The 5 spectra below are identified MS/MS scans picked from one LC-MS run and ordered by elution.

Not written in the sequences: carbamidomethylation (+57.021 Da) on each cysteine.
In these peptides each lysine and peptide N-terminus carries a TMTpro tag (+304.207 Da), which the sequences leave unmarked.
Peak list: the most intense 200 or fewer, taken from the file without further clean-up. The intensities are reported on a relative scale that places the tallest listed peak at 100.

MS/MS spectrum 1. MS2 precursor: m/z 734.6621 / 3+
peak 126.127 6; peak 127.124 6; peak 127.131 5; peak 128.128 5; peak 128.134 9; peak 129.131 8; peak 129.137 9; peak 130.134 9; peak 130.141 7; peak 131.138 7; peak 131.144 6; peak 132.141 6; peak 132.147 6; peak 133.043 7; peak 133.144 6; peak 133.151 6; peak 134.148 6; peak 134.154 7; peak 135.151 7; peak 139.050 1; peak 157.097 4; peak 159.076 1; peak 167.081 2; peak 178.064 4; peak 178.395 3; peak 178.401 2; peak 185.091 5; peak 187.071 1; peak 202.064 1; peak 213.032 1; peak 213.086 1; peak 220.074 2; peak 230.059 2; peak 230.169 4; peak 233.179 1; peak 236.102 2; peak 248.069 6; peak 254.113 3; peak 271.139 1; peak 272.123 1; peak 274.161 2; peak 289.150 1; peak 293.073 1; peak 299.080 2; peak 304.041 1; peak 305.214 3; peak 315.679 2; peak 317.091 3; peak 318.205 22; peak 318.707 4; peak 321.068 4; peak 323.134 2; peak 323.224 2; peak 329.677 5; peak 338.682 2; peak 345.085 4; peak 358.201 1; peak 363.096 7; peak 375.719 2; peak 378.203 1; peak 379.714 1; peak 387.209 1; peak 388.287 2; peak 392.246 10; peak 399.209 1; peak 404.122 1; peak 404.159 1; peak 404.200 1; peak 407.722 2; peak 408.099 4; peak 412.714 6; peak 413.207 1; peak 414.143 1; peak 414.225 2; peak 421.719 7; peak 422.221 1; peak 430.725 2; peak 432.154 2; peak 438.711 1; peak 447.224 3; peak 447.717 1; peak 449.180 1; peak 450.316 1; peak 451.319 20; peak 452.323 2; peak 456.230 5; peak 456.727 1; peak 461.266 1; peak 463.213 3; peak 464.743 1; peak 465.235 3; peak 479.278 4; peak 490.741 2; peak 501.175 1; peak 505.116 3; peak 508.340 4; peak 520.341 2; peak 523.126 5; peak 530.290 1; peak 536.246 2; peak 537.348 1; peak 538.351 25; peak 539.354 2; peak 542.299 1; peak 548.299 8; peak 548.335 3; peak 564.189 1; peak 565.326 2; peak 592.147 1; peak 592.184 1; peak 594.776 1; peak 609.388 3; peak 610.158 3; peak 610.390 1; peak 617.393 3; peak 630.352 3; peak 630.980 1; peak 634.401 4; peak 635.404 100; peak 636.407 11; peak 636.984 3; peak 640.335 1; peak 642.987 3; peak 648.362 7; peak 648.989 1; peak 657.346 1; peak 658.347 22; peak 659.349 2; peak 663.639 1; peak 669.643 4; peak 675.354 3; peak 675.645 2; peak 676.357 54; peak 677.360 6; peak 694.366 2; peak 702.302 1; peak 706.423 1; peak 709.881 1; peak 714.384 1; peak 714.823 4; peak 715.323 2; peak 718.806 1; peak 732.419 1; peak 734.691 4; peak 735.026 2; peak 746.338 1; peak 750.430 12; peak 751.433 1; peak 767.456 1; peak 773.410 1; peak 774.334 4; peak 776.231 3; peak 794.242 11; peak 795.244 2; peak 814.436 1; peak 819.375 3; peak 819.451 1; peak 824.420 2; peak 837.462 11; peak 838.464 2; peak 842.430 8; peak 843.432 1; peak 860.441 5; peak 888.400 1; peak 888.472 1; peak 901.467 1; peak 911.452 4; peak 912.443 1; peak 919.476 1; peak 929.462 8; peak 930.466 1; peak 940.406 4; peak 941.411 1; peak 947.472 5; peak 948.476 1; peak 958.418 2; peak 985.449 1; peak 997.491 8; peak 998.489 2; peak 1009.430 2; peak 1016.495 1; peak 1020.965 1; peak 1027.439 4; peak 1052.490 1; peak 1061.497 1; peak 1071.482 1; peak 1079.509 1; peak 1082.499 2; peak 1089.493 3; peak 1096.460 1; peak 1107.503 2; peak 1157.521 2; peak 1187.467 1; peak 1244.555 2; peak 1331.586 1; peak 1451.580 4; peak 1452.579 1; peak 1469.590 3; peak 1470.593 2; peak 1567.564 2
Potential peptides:
  SSS(ph)QPSSCCSDPSK	0.95
Elemental formula: C72[13C]14H143N20[15N]4O36PS2; Precursor error: +0.8 ppm; Neutral mass: 2200.964 Da
Marked peaks: 126.127: reporter ion, 127.124: reporter ion, 127.131: reporter ion, 128.128: reporter ion, 128.134: reporter ion, 129.131: reporter ion, 129.137: reporter ion, 130.134: reporter ion, 130.141: reporter ion, 131.138: reporter ion, 131.144: reporter ion, 132.141: reporter ion, 132.147: reporter ion, 133.043: imm. C(cam), 133.144: reporter ion, 133.151: reporter ion, 134.148: reporter ion, 134.154: reporter ion, 135.151: reporter ion, 157.097: internal-PS-CO, 167.081: internal-PS-H2O, 185.091: internal-PS, 213.086: internal-DP, 220.074: internal-SC-CO, 230.059: internal-SC-H2O, 248.069: internal-SC, 254.113: internal-PSS-H2O, 272.123: internal-PSS, 293.073: internal-CC-CO, 305.214: intact tag, 318.205: y3(2+), 318.707: y3(2+) 13C, 321.068: internal-CC, 345.085: internal-CSD-H2O, 363.096: internal-CSD, 375.719: y4(2+), 392.246: b1, 408.099: internal-SCC, 432.154: internal-PSSC, 451.319: y1, 452.323: y1 13C, 461.266: b2-H2O, 479.278: b2, 490.741: y6-NH3(2+), 520.341: y2-H2O, 523.126: internal-CCSD, 538.351: y2, 539.354: y2 13C, 548.299: b3-H3PO4, 592.184: internal-PSSCC, 617.393: y3-H2O, 635.404: y3, 636.407: y3 13C, 676.357: b4-H3PO4, 677.360: b4-H3PO4 13C, 714.823: y10(2+), 715.323: y10(2+) 13C, 732.419: y4-H2O, 746.338: a4, 750.430: y4, 751.433: y4 13C, 773.410: b5-H3PO4, 774.334: b4, 819.451: y5-H2O, 837.462: y5, 838.464: y5 13C, 860.441: b6-H3PO4, 940.406: b6-H2O, 941.411: b6-H2O 13C, 947.472: b7-H3PO4, 948.476: b7-H3PO4 13C, 958.418: b6, 997.491: y6, 998.489: y6 13C, 1027.439: b7-H2O, 1107.503: b8-H3PO4, 1157.521: y7, 1187.467: b8-H2O, 1244.555: y8, 1331.586: y9, 1469.590: b11-H3PO4, 1470.593: b11-H3PO4 13C, 1567.564: b11

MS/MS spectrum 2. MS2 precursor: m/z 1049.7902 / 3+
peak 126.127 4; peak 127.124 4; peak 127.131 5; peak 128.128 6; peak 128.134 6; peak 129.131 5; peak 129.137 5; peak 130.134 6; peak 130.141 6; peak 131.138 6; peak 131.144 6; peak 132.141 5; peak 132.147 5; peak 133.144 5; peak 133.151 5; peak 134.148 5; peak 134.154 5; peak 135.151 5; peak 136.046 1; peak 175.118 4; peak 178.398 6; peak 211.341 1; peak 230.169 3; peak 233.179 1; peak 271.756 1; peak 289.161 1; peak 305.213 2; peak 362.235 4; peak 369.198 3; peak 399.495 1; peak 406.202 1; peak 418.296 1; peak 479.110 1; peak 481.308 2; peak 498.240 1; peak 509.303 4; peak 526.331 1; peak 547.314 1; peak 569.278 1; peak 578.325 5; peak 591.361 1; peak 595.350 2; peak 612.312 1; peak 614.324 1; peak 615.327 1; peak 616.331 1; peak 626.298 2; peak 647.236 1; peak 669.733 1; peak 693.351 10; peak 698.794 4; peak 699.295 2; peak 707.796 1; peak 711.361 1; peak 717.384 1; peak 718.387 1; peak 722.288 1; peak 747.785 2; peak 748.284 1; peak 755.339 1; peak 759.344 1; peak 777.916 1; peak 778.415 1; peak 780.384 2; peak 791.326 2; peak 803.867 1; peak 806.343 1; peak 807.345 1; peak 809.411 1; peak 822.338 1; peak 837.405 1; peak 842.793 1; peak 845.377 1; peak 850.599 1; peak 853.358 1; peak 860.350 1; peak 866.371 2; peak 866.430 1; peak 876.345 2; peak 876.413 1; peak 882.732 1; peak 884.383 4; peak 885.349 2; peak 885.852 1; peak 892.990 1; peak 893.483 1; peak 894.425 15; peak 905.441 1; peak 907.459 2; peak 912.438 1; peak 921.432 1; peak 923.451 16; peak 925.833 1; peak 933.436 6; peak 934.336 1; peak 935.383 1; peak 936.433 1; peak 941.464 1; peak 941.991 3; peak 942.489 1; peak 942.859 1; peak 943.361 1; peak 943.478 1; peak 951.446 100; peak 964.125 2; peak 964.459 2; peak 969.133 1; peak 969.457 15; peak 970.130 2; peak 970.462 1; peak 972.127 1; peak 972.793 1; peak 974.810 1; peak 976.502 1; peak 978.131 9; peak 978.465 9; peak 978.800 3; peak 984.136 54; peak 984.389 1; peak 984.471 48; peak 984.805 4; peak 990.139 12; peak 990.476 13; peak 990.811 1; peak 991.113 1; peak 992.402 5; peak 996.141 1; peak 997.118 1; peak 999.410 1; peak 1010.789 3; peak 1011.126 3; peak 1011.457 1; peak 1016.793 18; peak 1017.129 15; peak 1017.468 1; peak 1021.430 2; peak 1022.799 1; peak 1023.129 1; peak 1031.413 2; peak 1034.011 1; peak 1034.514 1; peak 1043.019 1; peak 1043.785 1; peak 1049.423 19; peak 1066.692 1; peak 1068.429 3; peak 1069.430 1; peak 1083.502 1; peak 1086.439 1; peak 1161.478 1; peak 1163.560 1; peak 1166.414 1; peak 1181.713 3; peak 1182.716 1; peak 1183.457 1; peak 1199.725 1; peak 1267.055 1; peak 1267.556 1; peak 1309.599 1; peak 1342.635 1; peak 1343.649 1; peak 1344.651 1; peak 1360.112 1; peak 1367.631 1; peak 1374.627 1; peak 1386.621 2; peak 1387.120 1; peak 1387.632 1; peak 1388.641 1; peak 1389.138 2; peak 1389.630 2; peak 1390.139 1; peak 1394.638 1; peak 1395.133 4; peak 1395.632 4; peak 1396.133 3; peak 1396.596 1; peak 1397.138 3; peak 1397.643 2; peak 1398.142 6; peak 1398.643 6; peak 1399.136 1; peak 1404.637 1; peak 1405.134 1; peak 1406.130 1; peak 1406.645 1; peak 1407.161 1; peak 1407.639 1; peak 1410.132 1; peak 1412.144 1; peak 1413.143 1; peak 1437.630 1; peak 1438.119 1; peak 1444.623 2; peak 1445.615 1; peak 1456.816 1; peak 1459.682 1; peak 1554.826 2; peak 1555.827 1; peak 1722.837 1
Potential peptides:
  LKFS(ph)DEEDGRDS(ph)DEEGAEGHR selected as M+1	0.90
Elemental formula: C111[13C]14H196N32[15N]4O54P2; Neutral mass: 3146.349 Da (M+1 peak)
Marked peaks: 126.127: reporter ion, 127.124: reporter ion, 127.131: reporter ion, 128.128: reporter ion, 128.134: reporter ion, 129.131: reporter ion, 129.137: reporter ion, 130.134: reporter ion, 130.141: reporter ion, 131.138: reporter ion, 131.144: reporter ion, 132.141: reporter ion, 132.147: reporter ion, 133.144: reporter ion, 133.151: reporter ion, 134.148: reporter ion, 134.154: reporter ion, 135.151: reporter ion, 175.118: y1, 305.213: intact tag, 369.198: y3, 418.296: b1, 498.240: y4, 569.278: y5, 591.361: b5-H3PO4(2+), 626.298: y6, 698.794: y13-H3PO4(2+), 699.295: y13-H3PO4(2+) 13C, 747.785: y13(2+), 748.284: y13(2+) 13C, 755.339: y7, 777.916: b8-H3PO4(2+), 778.415: b8-H3PO4(2+) 13C, 850.599: b2, 866.371: y8-H2O, 884.383: y8, 885.349: y16-H3PO4(2+), 885.852: y16-H3PO4(2+) 13C, 934.336: y16(2+), 941.991: b11-H3PO4(2+), 942.489: b11-H3PO4(2+) 13C, 942.859: y17-H3PO4(2+), 943.361: y17-H3PO4(2+) 13C, 999.410: y9, 1016.793: parent-H3PO4(3+), 1017.129: parent-H3PO4(3+) 13C, 1017.468: parent-H3PO4(3+) 13C2, 1043.785: parent-NH3(3+), 1066.692: b4-H3PO4, 1068.429: y10-H3PO4, 1069.430: y10-H3PO4 13C, 1166.414: y10, 1181.713: b5-H3PO4, 1182.716: b5-H3PO4 13C, 1183.457: y11-H3PO4, 1437.630: b20-H3PO4(2+), 1554.826: b8-H3PO4, 1555.827: b8-H3PO4 13C

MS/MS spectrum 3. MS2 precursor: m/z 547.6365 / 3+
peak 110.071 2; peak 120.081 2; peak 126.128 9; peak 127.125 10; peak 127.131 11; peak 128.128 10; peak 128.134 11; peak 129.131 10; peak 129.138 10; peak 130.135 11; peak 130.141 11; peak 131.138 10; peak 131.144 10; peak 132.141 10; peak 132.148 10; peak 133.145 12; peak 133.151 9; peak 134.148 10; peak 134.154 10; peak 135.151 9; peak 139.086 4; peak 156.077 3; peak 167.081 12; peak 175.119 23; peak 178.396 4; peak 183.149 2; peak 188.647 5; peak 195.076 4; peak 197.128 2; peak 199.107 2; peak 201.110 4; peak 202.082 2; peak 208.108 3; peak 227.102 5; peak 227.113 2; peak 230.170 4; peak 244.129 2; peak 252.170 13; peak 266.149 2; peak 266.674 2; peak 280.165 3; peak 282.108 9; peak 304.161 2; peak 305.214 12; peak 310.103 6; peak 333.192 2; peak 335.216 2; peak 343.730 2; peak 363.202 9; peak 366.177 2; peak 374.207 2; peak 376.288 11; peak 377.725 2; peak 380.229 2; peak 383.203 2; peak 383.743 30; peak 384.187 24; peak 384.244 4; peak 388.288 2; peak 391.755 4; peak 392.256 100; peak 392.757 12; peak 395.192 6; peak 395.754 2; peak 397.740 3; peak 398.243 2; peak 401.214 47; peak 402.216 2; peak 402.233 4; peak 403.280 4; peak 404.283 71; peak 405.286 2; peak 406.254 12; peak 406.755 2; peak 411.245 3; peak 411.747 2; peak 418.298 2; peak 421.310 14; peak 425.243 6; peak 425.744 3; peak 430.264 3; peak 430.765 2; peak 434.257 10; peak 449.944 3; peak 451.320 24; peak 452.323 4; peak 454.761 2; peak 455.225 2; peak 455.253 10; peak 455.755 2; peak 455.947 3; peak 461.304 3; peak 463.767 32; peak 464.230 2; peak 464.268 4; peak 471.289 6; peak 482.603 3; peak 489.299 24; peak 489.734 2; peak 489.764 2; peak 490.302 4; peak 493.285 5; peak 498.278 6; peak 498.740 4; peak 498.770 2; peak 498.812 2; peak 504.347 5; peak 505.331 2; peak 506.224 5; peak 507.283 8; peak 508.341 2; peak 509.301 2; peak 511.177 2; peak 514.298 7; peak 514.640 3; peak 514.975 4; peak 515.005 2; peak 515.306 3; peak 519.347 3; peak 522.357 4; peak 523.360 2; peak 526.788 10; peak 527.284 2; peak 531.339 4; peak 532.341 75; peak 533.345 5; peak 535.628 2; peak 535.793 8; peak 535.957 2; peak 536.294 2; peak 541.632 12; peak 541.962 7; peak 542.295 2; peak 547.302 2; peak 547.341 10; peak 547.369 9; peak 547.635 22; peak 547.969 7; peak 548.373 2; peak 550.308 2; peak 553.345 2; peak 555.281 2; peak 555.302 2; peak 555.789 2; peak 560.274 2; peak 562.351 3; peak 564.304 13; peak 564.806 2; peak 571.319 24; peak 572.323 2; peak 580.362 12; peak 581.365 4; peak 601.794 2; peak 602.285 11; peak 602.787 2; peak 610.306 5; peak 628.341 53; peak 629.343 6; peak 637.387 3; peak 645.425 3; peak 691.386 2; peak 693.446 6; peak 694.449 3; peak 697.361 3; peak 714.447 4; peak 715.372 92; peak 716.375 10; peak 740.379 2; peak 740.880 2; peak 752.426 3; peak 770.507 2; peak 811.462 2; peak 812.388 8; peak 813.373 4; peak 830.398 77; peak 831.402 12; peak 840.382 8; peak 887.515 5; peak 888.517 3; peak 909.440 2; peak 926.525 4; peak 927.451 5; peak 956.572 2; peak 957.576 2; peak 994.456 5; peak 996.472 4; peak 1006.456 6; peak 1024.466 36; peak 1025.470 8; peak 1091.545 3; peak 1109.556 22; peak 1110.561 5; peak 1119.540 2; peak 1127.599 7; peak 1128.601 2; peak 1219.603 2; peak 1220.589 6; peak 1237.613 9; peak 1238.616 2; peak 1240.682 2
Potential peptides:
  VQIS(-h2o)PDSGGLPER	0.90
Elemental formula: C65[13C]7H118N18[15N]2O23; Precursor error: +1.4 ppm; Neutral mass: 1639.888 Da
Marked peaks: 126.128: reporter ion, 127.125: reporter ion, 127.131: reporter ion, 128.128: reporter ion, 128.134: reporter ion, 129.131: reporter ion, 129.138: reporter ion, 130.135: reporter ion, 130.141: reporter ion, 131.138: reporter ion, 131.144: reporter ion, 132.141: reporter ion, 132.148: reporter ion, 133.145: reporter ion, 133.151: reporter ion, 134.148: reporter ion, 134.154: reporter ion, 135.151: reporter ion, 139.086: internal-S(-h2o)P-CO, 167.081: internal-S(-h2o)P, 175.119: y1, 199.107: internal-PE-CO, 201.110: y3(2+), 202.082: internal-SGG, 227.102: internal-PE, 280.165: internal-IS(-h2o)P, 282.108: internal-S(-h2o)PD, 304.161: y2, 305.214: intact tag, 376.288: a1, 383.203: y3-H2O, 384.187: y3-NH3, 395.192: internal-IS(-h2o)PD, 401.214: y3, 402.216: y3 13C, 404.283: b1, 405.286: b1 13C, 455.225: y9-H2O(2+), 464.230: y9(2+), 489.734: y10-H2O(2+), 498.740: y10(2+), 504.347: a2, 514.298: y4, 532.341: b2, 533.345: b2 13C, 541.632: parent-H2O(3+), 541.962: parent-H2O(3+) 13C, 542.295: parent-H2O(3+) 13C2, 547.635: parent(3+), 547.969: parent(3+) 13C, 555.281: y11(2+), 571.319: y5, 572.323: y5 13C, 610.306: y12-H2O(2+), 628.341: y6, 629.343: y6 13C, 645.425: b3, 697.361: y7-H2O, 714.447: b4, 715.372: y7, 716.375: y7 13C, 812.388: y8-H2O, 813.373: y8-NH3, 830.398: y8, 831.402: y8 13C, 909.440: y9-H2O, 926.525: b6, 927.451: y9, 996.472: y10, 1091.545: y11-H2O, 1109.556: y11, 1110.561: y11 13C, 1127.599: b9, 1128.601: b9 13C, 1219.603: y12-H2O, 1220.589: y12-NH3, 1237.613: y12, 1238.616: y12 13C, 1240.682: b10

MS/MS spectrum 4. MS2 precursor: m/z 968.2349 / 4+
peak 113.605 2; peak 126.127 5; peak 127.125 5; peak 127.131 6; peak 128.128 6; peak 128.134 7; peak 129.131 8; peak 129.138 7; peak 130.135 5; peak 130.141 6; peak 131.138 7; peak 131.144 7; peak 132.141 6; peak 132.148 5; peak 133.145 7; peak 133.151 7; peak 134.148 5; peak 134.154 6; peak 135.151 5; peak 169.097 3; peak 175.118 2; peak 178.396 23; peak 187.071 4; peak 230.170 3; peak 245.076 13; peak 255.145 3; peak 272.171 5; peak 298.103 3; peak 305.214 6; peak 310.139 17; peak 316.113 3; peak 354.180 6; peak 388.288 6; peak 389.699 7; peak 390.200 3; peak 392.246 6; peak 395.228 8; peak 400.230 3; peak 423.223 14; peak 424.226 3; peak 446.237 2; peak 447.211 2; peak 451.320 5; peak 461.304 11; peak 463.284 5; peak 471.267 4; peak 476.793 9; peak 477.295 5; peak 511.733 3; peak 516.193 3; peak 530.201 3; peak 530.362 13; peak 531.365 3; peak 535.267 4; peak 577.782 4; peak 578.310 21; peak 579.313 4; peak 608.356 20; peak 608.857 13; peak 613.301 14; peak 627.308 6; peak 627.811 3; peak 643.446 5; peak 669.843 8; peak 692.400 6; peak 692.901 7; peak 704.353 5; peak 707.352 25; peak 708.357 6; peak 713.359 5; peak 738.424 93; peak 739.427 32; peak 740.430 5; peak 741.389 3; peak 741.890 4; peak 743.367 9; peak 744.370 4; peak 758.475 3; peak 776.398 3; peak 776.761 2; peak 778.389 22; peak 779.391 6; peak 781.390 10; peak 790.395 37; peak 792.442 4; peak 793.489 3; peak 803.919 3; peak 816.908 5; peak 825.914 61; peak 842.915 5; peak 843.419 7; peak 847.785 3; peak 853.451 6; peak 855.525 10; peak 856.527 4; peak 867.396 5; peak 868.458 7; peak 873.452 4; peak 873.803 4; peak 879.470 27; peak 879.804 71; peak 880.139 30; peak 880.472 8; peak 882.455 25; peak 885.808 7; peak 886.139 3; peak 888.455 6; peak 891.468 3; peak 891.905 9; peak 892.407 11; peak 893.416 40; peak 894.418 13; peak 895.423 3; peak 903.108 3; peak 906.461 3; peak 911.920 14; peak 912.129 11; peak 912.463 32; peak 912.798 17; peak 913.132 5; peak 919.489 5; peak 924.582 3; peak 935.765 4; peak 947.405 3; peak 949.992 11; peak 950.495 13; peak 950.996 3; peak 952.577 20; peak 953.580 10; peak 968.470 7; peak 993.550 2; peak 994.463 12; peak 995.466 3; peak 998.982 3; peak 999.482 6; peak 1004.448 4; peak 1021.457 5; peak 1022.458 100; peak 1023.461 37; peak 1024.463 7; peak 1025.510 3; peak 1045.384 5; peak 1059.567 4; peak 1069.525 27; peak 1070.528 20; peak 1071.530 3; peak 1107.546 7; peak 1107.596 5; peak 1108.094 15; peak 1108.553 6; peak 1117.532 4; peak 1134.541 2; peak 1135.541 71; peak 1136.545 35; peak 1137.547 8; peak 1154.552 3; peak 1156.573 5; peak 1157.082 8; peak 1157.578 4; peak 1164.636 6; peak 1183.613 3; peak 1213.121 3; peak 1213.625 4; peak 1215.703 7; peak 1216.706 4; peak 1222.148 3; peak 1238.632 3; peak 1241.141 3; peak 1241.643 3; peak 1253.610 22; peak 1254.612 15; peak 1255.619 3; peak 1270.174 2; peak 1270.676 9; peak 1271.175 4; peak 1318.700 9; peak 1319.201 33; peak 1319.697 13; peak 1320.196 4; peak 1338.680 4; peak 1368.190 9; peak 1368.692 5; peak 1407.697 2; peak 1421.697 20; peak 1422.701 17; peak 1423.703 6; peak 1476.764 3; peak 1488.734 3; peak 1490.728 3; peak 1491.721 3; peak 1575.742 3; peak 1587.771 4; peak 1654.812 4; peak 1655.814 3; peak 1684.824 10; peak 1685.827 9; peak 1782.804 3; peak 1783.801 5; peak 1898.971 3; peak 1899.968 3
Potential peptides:
  SADEADELPPDLPKPPS(ph)PAPSSEDPGLAQPR selected as M+1	0.99
Elemental formula: C153[13C]14H265N38[15N]4O60P; Neutral mass: 3868.910 Da (M+1 peak)
Marked peaks: 126.127: reporter ion, 127.125: reporter ion, 127.131: reporter ion, 128.128: reporter ion, 128.134: reporter ion, 129.131: reporter ion, 129.138: reporter ion, 130.135: reporter ion, 130.141: reporter ion, 131.138: reporter ion, 131.144: reporter ion, 132.141: reporter ion, 132.148: reporter ion, 133.145: reporter ion, 133.151: reporter ion, 134.148: reporter ion, 134.154: reporter ion, 135.151: reporter ion, 169.097: internal-PA, 175.118: y1, 187.071: internal-AD, 245.076: internal-DE, 255.145: y2-NH3, 272.171: y2, 298.103: internal-ADE-H2O, 305.214: intact tag, 310.139: internal-PPD, 316.113: internal-ADE, 392.246: b1, 400.230: y3, 423.223: internal-LPPD, 424.226: internal-LPPD 13C, 463.284: b2, 471.267: y4, 516.193: internal-PSSED, 530.201: internal-PPS(ph)PA, 530.362: internal-PK, 531.365: internal-PK 13C, 535.267: y10(2+), 578.310: b3, 579.313: b3 13C, 627.308: y12(2+), 627.811: y12(2+) 13C, 643.446: internal-LPK, 707.352: b4, 708.357: b4 13C, 738.424: y7, 739.427: y7 13C, 740.430: y7 13C2, 758.475: internal-DLPK, 778.389: b5, 779.391: b5 13C, 842.915: y17-H3PO4(2+), 843.419: y17-H3PO4(2+) 13C, 853.451: y8, 855.525: internal-PDLPK, 856.527: internal-PDLPK 13C, 891.468: internal-PKPPS(ph), 891.905: y17(2+), 892.407: y17(2+) 13C, 893.416: b6, 894.418: b6 13C, 895.423: b6 13C2, 912.129: y23(3+), 912.463: y23(3+) 13C, 912.798: y23(3+) 13C2, 913.132: y23(3+) 13C3, 952.577: internal-PPDLPK, 953.580: internal-PPDLPK 13C, 994.463: a7, 995.466: a7 13C, 1004.448: b7-H2O, 1022.458: b7, 1023.461: b7 13C, 1024.463: b7 13C2, 1069.525: y10, 1070.528: y10 13C, 1071.530: y10 13C2, 1107.546: a8, 1107.596: y19-H3PO4(2+), 1108.094: y19-H3PO4(2+) 13C, 1108.553: a8 13C, 1117.532: b8-H2O, 1135.541: b8, 1136.545: b8 13C, 1137.547: b8 13C2, 1213.121: y20(2+), 1213.625: y20(2+) 13C, 1253.610: y12, 1254.612: y12 13C, 1255.619: y12 13C2, 1270.174: y22-H3PO4(2+), 1270.676: y22-H3PO4(2+) 13C, 1271.175: y22-H3PO4(2+) 13C2, 1318.700: y23-H3PO4(2+), 1319.201: y23-H3PO4(2+) 13C, 1319.697: y23-H3PO4(2+) 13C2, 1320.196: y23-H3PO4(2+) 13C3, 1421.697: y14, 1422.701: y14 13C, 1423.703: y14 13C2, 1490.728: y15-H3PO4, 1491.721: y15-H3PO4 13C, 1587.771: y16-H3PO4, 1654.812: b13, 1655.814: b13 13C, 1684.824: y17-H3PO4, 1685.827: y17-H3PO4 13C, 1782.804: y17, 1783.801: y17 13C

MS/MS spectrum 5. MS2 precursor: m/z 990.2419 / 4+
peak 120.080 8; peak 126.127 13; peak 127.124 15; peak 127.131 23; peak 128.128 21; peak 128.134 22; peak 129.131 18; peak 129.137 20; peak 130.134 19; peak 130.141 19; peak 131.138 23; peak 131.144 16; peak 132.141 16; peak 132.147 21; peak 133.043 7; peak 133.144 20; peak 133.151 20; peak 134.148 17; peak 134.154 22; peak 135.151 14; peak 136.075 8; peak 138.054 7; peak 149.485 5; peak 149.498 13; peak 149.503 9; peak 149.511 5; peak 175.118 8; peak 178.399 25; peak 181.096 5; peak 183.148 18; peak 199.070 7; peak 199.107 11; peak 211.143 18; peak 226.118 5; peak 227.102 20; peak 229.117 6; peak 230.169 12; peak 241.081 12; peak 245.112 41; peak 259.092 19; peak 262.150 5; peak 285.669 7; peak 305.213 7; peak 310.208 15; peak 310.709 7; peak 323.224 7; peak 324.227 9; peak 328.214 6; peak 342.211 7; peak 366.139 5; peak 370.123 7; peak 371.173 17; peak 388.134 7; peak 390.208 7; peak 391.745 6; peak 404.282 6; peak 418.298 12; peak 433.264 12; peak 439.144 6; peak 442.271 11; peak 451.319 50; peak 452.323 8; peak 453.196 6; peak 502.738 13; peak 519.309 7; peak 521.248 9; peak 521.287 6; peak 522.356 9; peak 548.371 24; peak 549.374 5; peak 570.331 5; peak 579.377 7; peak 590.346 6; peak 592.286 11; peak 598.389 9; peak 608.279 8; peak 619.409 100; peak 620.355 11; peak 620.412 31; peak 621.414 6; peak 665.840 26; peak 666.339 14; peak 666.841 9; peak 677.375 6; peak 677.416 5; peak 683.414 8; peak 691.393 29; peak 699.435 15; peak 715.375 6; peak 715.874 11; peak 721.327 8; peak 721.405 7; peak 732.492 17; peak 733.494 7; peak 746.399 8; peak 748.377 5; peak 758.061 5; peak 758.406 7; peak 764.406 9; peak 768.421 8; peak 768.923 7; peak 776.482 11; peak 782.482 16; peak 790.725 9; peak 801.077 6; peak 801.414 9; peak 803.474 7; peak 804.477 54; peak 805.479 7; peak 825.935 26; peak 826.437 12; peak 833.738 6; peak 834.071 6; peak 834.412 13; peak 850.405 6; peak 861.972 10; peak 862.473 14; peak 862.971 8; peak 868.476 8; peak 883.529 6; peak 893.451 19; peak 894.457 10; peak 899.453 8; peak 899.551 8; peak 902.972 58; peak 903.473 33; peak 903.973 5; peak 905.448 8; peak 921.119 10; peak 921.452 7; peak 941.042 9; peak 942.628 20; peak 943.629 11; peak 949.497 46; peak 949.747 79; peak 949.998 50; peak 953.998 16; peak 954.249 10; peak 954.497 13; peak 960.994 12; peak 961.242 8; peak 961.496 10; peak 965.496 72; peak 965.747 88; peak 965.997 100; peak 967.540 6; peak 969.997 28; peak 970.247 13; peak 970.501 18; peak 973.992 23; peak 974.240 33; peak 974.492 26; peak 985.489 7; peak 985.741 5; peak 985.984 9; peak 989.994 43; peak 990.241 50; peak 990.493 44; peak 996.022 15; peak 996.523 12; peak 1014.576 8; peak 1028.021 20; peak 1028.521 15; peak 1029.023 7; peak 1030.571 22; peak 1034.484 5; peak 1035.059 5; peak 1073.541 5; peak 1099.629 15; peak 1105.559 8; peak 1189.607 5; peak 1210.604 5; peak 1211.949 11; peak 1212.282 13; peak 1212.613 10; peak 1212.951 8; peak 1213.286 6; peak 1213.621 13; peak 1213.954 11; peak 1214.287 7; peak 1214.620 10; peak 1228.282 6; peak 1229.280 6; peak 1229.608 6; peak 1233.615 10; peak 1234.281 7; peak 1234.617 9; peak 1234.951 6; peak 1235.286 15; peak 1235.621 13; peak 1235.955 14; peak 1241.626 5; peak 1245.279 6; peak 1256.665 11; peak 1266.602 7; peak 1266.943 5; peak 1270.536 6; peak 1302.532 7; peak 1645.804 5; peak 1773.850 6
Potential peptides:
  TDSLFVLPSRDDAT(ph)PVRDEPM(ox)DAESITFK selected as M+1	0.90
Elemental formula: C157[13C]14H273N38[15N]4O60PS; Neutral mass: 3956.938 Da (M+1 peak)
Marked peaks: 120.080: imm. F, 126.127: reporter ion, 127.124: reporter ion, 127.131: reporter ion, 128.128: reporter ion, 128.134: reporter ion, 129.131: reporter ion, 129.137: reporter ion, 130.134: reporter ion, 130.141: reporter ion, 131.138: reporter ion, 131.144: reporter ion, 132.141: reporter ion, 132.147: reporter ion, 133.144: reporter ion, 133.151: reporter ion, 134.148: reporter ion, 134.154: reporter ion, 135.151: reporter ion, 305.213: intact tag, 451.319: y1, 452.323: y1 13C, 521.287: b2, 598.389: y2, 699.435: y3, 721.405: b4, 768.421: b11(2+), 768.923: b11(2+) 13C, 790.725: b18(3+), 825.935: b12(2+), 826.437: b12(2+) 13C, 833.738: b19(3+), 834.071: b19(3+) 13C, 834.412: b19(3+) 13C2, 868.476: b5, 899.551: y5, 902.972: b14-H3PO4(2+), 903.473: b14-H3PO4(2+) 13C, 903.973: b14-H3PO4(2+) 13C2, 965.496: parent-H3PO4(4+), 965.747: parent-H3PO4(4+) 13C, 965.997: parent-H3PO4(4+) 13C2, 967.540: b6, 973.992: parent-CH4SO(4+), 974.240: parent-CH4SO(4+) 13C, 974.492: parent-CH4SO(4+) 13C2, 985.489: parent-H2O(4+), 985.741: parent-NH3(4+), 985.984: parent-NH3(4+) 13C, 989.994: parent(4+), 990.241: parent(4+) 13C, 990.493: parent(4+) 13C2, 996.022: y15-CH4SO(2+), 996.523: y15-CH4SO(2+) 13C, 1028.021: y15(2+), 1028.521: y15(2+) 13C, 1029.023: y15(2+) 13C2, 1099.629: y7

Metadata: In terms of species, the sample is from Homo sapiens. Conditions of this sample: extract: phosphopeptide enrichment (Fe-NTA). Peptides were produced with trypsin as the protease. Acquired on Orbitrap Fusion Lumos with HCD.